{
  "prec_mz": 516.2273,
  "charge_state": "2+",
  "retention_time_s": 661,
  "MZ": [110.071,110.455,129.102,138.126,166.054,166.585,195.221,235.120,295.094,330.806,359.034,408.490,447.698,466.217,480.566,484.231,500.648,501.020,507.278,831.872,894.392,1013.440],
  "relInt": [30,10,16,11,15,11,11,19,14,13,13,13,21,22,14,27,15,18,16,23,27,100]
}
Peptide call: HPATKDSEM[+15.9949]
Conf.: very high
Other possibilities: none in contention
PTMs: oxidation on M9; Elemental formula: C41H66N12O17S; Intensity explained: 33%; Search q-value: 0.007; Species: Homo sapiens; Precursor neutral mass: 1030.440 Da
Fragment assignments:
166.05: y(1)
295.09: y(2)
894.39: y(8)
447.70: y(8)(2+)
235.12: b(2)
484.23: precursor-64(2+)
110.07: imm. H

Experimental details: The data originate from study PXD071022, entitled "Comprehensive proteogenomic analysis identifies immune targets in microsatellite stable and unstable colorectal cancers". The sample was sourced from Homo sapiens. Experimental condition: material: primary tumor tissue (large intestine); clinical group: colorectal adenocarcinoma; extract: HLA class I peptides (W6/32 immunoprecipitation). Was there a digestion step? No, the peptides were measured without protease treatment. The measurements were made on Orbitrap Ascend.